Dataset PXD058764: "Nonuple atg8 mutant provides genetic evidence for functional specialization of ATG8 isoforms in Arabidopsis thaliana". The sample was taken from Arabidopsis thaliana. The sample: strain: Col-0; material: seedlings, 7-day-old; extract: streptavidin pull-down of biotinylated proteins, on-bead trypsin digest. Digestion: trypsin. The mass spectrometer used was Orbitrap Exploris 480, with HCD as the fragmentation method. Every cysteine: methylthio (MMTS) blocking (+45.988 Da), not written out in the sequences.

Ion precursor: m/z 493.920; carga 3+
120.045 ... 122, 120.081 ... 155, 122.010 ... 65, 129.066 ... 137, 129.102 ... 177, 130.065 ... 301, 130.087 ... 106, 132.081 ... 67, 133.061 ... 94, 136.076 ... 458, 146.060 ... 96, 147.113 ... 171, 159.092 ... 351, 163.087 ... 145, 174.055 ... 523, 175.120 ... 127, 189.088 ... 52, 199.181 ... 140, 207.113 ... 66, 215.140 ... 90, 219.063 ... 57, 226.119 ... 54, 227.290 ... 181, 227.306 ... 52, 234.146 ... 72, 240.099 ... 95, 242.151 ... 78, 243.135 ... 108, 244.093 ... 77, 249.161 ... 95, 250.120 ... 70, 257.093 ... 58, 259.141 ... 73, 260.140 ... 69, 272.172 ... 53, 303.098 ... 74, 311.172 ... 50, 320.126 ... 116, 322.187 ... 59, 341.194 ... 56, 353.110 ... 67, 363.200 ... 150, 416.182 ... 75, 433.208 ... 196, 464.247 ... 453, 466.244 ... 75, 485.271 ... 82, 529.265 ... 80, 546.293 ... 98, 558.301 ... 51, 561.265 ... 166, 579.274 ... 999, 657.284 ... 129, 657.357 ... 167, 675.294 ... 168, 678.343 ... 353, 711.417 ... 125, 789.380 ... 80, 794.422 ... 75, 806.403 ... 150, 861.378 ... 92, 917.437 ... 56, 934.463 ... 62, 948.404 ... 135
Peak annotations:
175.120	y1 +R
363.200	y3 +ST
464.247	y4 +T
579.274	y5 +D
678.343	y6 +V
806.403	y7 +Q
934.463	y8 +Q
320.126	b2 +W[Trp->Kynurenin]E
433.208	b3 +L
546.293	b4 +L
259.141	y2-NH3
561.265	y5-H2O
789.380	y7-NH3
917.437	y8-NH3
163.087	a1
159.092	W immonium
Interpretation: W[Trp->Kynurenin]ELLQQVDTSTR (fairly high, 90%)
Modified residues: oxidation to kynurenine on W1
Formula: C63H102N18O23
Monoisotopic mass: 1478.7365 Da
Explained intensity: 39%
Cleavages seen: 9 of 11
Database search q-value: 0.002
From protein: Keratin, type II cytoskeletal 1 (KRT1, P04264)
Location: 212-223
Protein's organism: Homo sapiens
Observed mass: 1478.738 Da
Residues the ladder does not order: W1-E2, S10-T11